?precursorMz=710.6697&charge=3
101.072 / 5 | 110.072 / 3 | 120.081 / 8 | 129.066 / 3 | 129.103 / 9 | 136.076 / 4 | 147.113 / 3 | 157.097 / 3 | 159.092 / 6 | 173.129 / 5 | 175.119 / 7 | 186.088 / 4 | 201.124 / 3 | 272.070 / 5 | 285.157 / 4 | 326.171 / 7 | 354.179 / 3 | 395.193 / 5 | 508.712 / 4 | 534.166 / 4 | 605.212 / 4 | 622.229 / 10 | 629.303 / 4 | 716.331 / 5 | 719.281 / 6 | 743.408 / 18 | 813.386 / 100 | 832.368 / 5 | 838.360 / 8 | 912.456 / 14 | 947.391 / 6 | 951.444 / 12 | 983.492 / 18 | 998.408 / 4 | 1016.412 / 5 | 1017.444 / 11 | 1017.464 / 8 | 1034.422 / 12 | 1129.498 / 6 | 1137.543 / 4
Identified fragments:
175.119 y1
629.303 y5
716.331 y6
813.386 y7
912.456 y8
983.492 y9
622.229 b5
719.281 b6
832.368 b7
947.391 b8
1034.422 b9
272.070 b2-NH3
534.166 b4-NH3
1016.412 b9-H2O
1129.498 b10-H2O
101.072 a1
173.129 int(SI-CO)
201.124 int(SI)
326.171 int(PID)
110.072 immonium H
120.081 immonium F
Top candidate: QC[Carbamidomethyl]FDAPIDSIAVPSSETHR (prob. 0.99)
Modifications: carbamidomethylation on C2
Calculated mass: 2128.9848 Da
Error: +1.2 ppm
Intensity explained: 67%
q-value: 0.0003
From protein: Protein kinase, putative (Tb10.70.4100, Q38BR3)
Residues: 232-250
Organism: Trypanosoma brucei
Observed mass: 2128.987 Da
Stretches of unproven order: Q1-A5, S15-H18

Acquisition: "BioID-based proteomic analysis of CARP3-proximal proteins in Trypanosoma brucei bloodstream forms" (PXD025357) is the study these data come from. Taxonomy: Trypanosoma brucei. The peptides come from proteins digested with trypsin. Instrument for these spectra: Q Exactive. Multiply charged fragments may be listed at their singly charged m/z, since the data were charge-deconvoluted.